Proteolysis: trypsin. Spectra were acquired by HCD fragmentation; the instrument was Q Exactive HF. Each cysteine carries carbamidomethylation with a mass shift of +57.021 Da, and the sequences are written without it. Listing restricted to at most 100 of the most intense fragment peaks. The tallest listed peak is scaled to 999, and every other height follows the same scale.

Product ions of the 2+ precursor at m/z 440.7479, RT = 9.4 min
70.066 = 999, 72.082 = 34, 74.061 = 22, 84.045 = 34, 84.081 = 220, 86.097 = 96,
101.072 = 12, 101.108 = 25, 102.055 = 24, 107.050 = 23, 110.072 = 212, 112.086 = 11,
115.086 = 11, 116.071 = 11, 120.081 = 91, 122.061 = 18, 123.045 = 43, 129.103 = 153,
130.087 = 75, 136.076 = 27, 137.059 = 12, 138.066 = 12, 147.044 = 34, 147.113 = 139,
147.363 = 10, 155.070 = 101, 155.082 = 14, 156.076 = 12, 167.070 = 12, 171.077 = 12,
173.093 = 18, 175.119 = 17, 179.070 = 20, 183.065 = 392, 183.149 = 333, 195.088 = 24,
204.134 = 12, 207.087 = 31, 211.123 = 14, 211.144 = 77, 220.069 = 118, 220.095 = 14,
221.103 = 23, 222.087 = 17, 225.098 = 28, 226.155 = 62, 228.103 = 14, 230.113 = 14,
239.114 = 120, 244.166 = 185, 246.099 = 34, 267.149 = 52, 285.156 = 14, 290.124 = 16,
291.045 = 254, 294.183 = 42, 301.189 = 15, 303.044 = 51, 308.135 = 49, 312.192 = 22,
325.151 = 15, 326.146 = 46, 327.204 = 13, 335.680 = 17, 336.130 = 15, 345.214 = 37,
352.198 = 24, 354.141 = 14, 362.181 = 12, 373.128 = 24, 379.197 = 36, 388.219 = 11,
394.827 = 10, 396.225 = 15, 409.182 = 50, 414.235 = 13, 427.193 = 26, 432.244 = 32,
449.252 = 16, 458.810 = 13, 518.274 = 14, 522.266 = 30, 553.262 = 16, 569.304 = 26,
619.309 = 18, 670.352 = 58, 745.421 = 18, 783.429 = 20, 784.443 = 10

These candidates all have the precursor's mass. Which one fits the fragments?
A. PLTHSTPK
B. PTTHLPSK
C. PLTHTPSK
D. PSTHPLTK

The answer is A.

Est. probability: 0.99
Identified fragments: 70.066 imm(P); 74.061 imm(T); 84.081 imm(K-17); 86.097 imm(L/I); 101.108 imm(K); 110.072 imm(H); 129.103 y1-18; 130.087 y1-17; 147.113 y1; 183.149 a2; 207.087 int HS-18; 211.144 b2; 221.103 int TH-18; 225.098 int HS; 226.155 y2-18; 239.114 int TH; 244.166 y2; 285.156 y5^2+; 294.183 b3-18; 308.135 int THS-18; 312.192 b3; 326.146 int THS; 327.204 y3-18; 335.680 y6^2+; 345.214 y3; 352.198 int LTH; 414.235 y4-18; 427.193 int THST; 432.244 y4; 449.252 b4; 518.274 b5-18; 569.304 y5; 670.352 y6; 783.429 y7